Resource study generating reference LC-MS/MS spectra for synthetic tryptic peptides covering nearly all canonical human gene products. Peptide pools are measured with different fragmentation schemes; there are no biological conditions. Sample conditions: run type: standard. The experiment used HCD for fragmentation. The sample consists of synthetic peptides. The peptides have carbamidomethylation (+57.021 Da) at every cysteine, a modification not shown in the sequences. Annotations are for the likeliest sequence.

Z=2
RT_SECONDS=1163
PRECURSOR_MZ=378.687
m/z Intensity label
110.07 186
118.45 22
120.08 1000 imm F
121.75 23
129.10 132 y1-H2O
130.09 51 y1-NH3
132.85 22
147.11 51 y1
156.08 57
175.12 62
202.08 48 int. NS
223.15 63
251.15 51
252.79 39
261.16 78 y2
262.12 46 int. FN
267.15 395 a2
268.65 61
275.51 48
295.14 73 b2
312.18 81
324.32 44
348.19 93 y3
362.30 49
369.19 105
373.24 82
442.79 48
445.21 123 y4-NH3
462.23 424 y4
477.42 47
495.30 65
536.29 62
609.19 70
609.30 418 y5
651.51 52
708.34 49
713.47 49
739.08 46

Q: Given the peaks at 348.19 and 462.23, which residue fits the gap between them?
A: It works out to 114.04, which fits asparagine (N) (residue mass 114.04).

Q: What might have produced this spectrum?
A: FFNSNK, probability 0.99

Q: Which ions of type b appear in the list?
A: b2.

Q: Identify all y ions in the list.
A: y1, y2, y3, y4 and y5.

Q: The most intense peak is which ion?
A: m/z 120.08 is due to imm F, that is, the immonium ion of phenylalanine.